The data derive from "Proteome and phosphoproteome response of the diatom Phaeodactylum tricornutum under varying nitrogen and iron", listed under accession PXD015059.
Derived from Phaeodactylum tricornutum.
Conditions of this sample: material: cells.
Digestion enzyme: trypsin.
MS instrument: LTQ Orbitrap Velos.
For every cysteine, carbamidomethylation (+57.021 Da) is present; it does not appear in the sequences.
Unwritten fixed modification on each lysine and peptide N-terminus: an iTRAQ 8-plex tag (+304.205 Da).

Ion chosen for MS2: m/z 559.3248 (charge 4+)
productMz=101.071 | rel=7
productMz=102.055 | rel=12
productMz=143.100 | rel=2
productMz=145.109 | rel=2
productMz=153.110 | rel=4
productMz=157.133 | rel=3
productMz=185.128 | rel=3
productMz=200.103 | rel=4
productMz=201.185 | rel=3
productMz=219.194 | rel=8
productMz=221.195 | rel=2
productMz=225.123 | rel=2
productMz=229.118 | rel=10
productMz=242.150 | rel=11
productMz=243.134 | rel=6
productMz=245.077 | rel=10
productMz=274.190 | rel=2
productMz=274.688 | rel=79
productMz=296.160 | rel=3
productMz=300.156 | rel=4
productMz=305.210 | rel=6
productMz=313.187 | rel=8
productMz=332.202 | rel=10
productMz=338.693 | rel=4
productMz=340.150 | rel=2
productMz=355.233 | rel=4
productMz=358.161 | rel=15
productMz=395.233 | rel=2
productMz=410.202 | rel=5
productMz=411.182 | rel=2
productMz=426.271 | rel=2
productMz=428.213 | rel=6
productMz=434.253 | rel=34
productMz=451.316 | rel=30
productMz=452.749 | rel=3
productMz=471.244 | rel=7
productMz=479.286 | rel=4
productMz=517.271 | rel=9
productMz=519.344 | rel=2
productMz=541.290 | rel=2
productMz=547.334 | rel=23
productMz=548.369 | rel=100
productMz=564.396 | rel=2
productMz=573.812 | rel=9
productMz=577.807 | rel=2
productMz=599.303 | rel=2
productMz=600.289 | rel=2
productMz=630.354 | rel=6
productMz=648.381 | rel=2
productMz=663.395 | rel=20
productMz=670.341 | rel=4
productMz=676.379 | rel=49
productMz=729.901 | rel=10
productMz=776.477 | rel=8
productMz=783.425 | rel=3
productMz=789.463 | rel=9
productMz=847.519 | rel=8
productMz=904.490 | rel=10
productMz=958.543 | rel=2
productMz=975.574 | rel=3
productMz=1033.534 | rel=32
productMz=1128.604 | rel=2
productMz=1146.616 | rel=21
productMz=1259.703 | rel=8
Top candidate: ELELDELLQALDPK [almost certain, 99%]
PTMs: only the fixed ones
Theoretical neutral mass: 2233.2667 Da
Mass error: +1.5 ppm
Share of listed intensity explained: 86%
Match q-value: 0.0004
Measured neutral mass: 2233.270 Da
Stretches of unproven order: none
Assigned peaks:
  101.071 imm(Q)
  102.055 imm(E)
  157.133 internal AL-CO
  185.128 internal AL
  200.103 internal QA
  225.123 internal LE-H2O
  229.118 internal LD
  242.150 internal LQ
  243.134 internal LE
  245.077 internal DE
  274.688 y2++
  300.156 internal ALD
  305.210 intact tag
  313.187 internal LQA
  332.202 y3++
  340.150 internal ELD-H2O
  355.233 internal LLQ
  358.161 internal ELD
  426.271 internal LLQA
  428.213 internal QALD
  434.253 b1
  451.316 y1
  471.244 internal LELD
  479.286 y6-H2O++
  519.344 a2
  547.334 b2
  548.369 y2
  648.381 a3
  663.395 y3
  676.379 b3
  776.477 y4
  789.463 b4
  847.519 y5
  904.490 b5
  958.543 y6-NH3
  975.574 y6
  1033.534 b6
  1128.604 b7-H2O
  1146.616 b7
  1259.703 b8